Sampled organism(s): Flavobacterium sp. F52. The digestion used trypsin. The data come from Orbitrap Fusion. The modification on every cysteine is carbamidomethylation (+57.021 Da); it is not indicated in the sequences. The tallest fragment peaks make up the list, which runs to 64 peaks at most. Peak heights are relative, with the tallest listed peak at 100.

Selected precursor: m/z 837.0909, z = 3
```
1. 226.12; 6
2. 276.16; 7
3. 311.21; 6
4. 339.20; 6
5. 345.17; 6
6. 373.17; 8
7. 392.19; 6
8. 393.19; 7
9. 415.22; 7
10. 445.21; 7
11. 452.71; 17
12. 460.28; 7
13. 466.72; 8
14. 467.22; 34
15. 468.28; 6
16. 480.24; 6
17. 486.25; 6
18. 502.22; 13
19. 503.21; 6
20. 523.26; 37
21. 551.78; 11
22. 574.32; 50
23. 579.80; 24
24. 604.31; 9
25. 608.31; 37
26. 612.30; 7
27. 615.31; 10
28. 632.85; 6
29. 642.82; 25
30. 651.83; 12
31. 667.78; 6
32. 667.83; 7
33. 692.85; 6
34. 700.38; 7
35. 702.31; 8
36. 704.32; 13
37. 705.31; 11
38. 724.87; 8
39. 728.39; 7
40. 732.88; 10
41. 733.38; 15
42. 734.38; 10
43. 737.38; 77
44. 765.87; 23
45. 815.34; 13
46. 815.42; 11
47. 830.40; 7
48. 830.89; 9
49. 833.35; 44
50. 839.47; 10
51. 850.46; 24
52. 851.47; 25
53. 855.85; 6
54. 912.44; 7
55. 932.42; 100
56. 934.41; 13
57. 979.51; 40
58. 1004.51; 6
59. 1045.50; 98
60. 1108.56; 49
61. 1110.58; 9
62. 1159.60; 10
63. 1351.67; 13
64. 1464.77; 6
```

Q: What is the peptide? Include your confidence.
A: TEDKTEEVIIGSVEELYNAIEK (99%)

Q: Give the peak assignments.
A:
- 276.16: y2
- 345.17: int. DKT
- 373.17: int. EDK
- 460.28: y4
- 466.72: b8²⁺
- 523.26: b9²⁺
- 574.32: y5
- 579.80: b10²⁺
- 604.31: y10²⁺
- 608.31: b11²⁺
- 642.82: b12-H2O²⁺
- 651.83: b12²⁺
- 667.83: y12-NH3²⁺
- 692.85: b13-NH3²⁺
- 704.32: b6
- 732.88: y13²⁺
- 733.38: y13²⁺+i
- 737.38: y6
- 765.87: b14²⁺
- 815.34: b7-H2O
- 830.40: b15²⁺
- 833.35: b7
- 850.46: y7
- 932.42: b8
- 979.51: y8
- 1045.50: b9
- 1108.56: y9
- 1351.67: y12
- 1464.77: y13

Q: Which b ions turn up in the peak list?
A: b6, b7, b8, b9, b10, b11, b12, b14 and b15.

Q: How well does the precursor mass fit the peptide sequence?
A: Expected m/z 837.0900; deviation +1.0 ppm.

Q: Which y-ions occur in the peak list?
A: y2, y4, y5, y6, y7, y8, y9, y10, y12 and y13.

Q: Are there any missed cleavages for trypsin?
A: 1, C-terminal to K4.